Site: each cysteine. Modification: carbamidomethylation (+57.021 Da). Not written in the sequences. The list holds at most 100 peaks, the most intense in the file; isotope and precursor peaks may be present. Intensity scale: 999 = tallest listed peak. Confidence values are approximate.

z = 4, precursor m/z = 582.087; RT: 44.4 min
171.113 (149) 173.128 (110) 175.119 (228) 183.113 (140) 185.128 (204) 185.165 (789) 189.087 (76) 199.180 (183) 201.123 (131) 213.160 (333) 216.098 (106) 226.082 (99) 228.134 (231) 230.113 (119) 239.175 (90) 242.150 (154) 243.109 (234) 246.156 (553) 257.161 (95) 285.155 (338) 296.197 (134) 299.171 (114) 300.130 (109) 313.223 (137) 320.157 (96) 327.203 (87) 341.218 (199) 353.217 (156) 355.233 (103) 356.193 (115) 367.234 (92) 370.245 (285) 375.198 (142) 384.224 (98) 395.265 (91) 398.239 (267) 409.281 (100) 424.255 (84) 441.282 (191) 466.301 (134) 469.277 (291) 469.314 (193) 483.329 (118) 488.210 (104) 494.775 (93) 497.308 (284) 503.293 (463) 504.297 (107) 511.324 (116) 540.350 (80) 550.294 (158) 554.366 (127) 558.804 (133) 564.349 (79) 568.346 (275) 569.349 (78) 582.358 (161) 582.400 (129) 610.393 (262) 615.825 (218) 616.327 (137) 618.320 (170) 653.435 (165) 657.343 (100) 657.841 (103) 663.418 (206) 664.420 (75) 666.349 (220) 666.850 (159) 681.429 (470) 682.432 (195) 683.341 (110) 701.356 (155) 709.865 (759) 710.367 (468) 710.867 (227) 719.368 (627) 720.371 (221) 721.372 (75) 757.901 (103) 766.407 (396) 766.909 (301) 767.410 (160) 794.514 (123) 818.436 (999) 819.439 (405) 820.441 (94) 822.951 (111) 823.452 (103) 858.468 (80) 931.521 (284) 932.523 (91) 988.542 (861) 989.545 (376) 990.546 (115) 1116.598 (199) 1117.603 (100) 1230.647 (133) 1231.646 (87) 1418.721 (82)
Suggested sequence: VLGGLGIAILSTNQGIVTDKEAR
Certainty: 99%
Formula: C101H177N29O33 | Theoretical neutral mass: 2324.3064 Da | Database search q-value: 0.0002 | Source protein: Small ribosomal subunit protein uS8 (rpsH, C7GCZ1) | Taxon: Roseburia intestinalis | Neutral mass: 2324.319 Da | Order taken from the database: V1-L2, L5-G6
Marked peaks:
m/z 818.436: y7
m/z 988.542: y9
m/z 185.165: a2
m/z 709.865: y13++
m/z 719.368: y6
m/z 246.156: y2
m/z 681.429: b8
m/z 710.367: y13++ M+1
m/z 503.293: y4
m/z 819.439: y7 M+1
m/z 766.407: y14++
m/z 989.545: y9 M+1
m/z 285.155: int. GGLG
m/z 213.160: b2
m/z 766.909: y14++ M+1
m/z 497.308: b6
m/z 931.521: y8
m/z 398.239: int. QGIV
m/z 610.393: b7
m/z 243.109: int. NQ
m/z 228.134: int. LGG
m/z 175.119: y1
m/z 710.867: y13++ M+2
m/z 720.371: y6 M+1
m/z 666.349: y12++
m/z 615.825: y11++
m/z 663.418: b8-H2O
m/z 185.128: int. IA
m/z 1116.598: y10
m/z 341.218: int. LGGL
m/z 682.432: b8 M+1
m/z 469.314: a6
m/z 618.320: y5
m/z 653.435: a8
m/z 767.410: y14++ M+2
m/z 666.850: y12++ M+1
m/z 550.294: y10-NH3++
m/z 701.356: y6-H2O
m/z 242.150: int. GIA
m/z 171.113: int. LG
m/z 375.198: y3
m/z 183.113: int. LS-H2O
m/z 616.327: y11++ M+1
m/z 558.804: y10++
m/z 1230.647: y11
m/z 201.123: int. LS
m/z 582.400: a7
m/z 794.514: b9
m/z 990.546: y9 M+2
m/z 299.171: int. QGI
m/z 822.951: y15++
m/z 173.128: int. LS-CO
m/z 300.130: int. NQG
m/z 504.297: y4 M+1
m/z 216.098: int. TN
m/z 657.841: y12-NH3++
m/z 757.901: y14-NH3++
m/z 355.233: int. LGIA
m/z 823.452: y15++ M+1
m/z 657.343: y12-H2O++
m/z 1117.603: y10 M+1
m/z 820.441: y7 M+2
m/z 494.775: y9++
m/z 932.523: y8 M+1
m/z 327.203: b4
m/z 1231.646: y11 M+1
m/z 1418.721: y13
m/z 858.468: y16++
m/z 189.087: int. ST
m/z 721.372: y6 M+2
m/z 664.420: b8-H2O M+1

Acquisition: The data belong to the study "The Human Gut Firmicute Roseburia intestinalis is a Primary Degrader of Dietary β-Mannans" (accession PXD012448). The sample was prepared from Roseburia intestinalis L1-82. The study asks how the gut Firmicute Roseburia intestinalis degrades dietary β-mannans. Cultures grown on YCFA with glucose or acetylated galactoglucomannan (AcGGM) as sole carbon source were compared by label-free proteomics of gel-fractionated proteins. Experimental condition: strain: L1-82; genome: PRJNA30005; medium: YCFA with 0.5% acetylated galactoglucomannan; time: mid-exponential phase. Digestion enzyme: trypsin. Measured on Q Exactive (HCD).